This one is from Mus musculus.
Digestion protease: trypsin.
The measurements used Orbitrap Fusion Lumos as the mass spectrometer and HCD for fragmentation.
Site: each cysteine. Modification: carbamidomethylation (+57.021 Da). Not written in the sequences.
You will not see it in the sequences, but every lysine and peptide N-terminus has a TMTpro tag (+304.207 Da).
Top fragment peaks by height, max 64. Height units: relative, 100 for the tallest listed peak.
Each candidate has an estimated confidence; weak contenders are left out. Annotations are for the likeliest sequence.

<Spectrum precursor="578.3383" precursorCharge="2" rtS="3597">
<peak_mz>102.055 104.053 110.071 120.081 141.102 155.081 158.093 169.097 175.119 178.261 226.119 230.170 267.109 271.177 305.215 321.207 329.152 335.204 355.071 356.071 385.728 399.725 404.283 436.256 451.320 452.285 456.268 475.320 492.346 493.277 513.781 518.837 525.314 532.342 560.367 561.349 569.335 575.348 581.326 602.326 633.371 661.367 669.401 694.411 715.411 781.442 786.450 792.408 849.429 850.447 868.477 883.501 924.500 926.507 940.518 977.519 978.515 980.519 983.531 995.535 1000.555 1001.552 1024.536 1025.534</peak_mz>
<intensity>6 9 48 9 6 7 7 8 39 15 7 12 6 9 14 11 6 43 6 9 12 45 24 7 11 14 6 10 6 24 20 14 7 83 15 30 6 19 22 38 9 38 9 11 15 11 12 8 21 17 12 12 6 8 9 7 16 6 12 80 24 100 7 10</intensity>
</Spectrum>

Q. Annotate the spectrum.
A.
- y1, 175.119
- y5, 575.348
- b1, 452.285
- b2, 581.326
- b3, 694.411
- b4, 781.442
- b5, 868.477
- y1-NH3, 158.093
- y2-NH3, 271.177
- precursor-H2O++, 569.335
- Imm-E, 102.055
- Imm-F, 120.081
- tag ion, 305.215

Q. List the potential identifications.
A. FELSSLR (prob. 99%)

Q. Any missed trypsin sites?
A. None present.

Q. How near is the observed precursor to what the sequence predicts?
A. Since the calculated m/z is 578.3383, the error works out to 0.0 ppm.